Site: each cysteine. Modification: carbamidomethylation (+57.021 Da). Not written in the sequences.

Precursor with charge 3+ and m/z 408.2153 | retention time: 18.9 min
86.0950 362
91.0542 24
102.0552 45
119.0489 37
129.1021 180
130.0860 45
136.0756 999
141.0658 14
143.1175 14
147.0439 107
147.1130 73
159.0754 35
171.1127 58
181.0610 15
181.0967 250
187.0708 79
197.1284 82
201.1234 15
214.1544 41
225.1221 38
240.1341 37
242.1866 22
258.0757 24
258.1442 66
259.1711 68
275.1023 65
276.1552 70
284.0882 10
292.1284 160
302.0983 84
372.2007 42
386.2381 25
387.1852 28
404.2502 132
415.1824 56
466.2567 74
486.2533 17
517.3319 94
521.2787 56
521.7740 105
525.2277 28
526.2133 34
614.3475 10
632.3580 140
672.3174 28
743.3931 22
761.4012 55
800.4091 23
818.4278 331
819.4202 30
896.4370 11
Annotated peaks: 147.1130 y1, 276.1552 y2, 404.2502 y3, 517.3319 y4, 259.1711 y4++, 632.3580 y5, 761.4012 y6, 818.4278 y7, 466.2567 y8++, 292.1284 b2, 129.1021 y1-H2O, 130.0860 y1-NH3, 258.1442 y2-H2O, 386.2381 y3-H2O, 614.3475 y5-H2O, 743.3931 y6-H2O, 372.2007 y6-H2O++, 800.4091 y7-H2O, 521.2787 y9-H2O++, 521.7740 y9-NH3++, 275.1023 b2-NH3, 143.1175 int(LG-CO), 159.0754 int(GE-CO), 171.1127 int(LG), 187.0708 int(GE), 242.1866 int(IK), 284.0882 int(GED-H2O), 302.0983 int(GED), 415.1824 int(LGED), 486.2533 int(EDIK), 86.0950 L/I immonium, 102.0552 E immonium, 136.0756 Y immonium
Leading candidate: YQLGEDIKEK
Estimated confidence: 99%
Alternatives: n/a
Chemical formula: C54H87N13O19
Calculated mass: 1221.6241 Da
Intensity explained: 81%
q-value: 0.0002
From protein: Nucleosome assembly protein (SMACR_04506, A0A8S9A309)
Protein positions: 430-439
Protein's organism: Sordaria macrospora
Precursor neutral mass: 1221.624 Da
Termini: one end was not made by the enzyme
Stretches of unproven order: Y1-Q2

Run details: Sample from Sordaria macrospora. Sample details: strain: R19027 (wild type); genotype: wild type; genome: PRJNA391581; material: mycelium; time: 7 days; medium: BMM liquid medium; method: trypsin digestion, pH 8. Digestion of the proteins employed trypsin.